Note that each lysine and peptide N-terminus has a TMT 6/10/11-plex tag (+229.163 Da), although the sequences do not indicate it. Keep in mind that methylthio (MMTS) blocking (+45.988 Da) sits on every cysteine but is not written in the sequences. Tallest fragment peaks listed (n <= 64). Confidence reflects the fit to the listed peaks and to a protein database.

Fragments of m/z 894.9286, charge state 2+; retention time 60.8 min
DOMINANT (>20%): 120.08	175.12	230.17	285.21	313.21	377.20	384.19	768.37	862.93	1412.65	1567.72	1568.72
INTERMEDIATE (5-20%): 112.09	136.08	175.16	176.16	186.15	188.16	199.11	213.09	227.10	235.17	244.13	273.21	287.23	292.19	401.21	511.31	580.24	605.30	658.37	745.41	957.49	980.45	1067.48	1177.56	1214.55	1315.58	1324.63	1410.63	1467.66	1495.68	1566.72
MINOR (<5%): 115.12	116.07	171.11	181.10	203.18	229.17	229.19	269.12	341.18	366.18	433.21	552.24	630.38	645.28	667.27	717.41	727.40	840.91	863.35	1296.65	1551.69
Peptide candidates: {"M[Oxidation]PTFSPDYGFPER": 0.99}
Modifications: oxidation on M1; Elemental formula: C79[13C]4H118N17[15N]O24S; Calculated mass: 1787.8392 Da; Precursor error: +1.9 ppm; Matched intensity: 62%; Species: Oryctolagus cuniculus; Stretches of unproven order: P6-D7, G9-F10, P11-E12
Identified fragments:
230.17: intact tag
768.37: y6
862.93: precursor-CH4SO²⁺
1412.65: y12
175.12: y1
384.19: y3-NH3
120.08: F immonium
377.20: b1
957.49: b7-CH4SO
980.45: y8
745.41: b5-CH4SO
401.21: y3
1214.55: y10
1067.48: y9
136.08: Y immonium
658.37: b4-CH4SO
605.30: y5
1177.56: b9-CH4SO
511.31: b3-CH4SO
1315.58: y11
580.24: int PDYGF
112.09: R-NH3 immonium
645.28: int PTFSPD
433.21: int PTFS

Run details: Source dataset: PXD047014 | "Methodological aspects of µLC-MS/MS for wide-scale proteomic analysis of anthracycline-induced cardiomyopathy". Sample organism: Oryctolagus cuniculus. Conditions of this sample: strain: New Zealand White; material: left ventricular myocardium; tmt channels: daunorubicin-treated and saline control, 3 animals each. Protein cleavage by trypsin. Instrument: Q Exactive; fragmentation: HCD.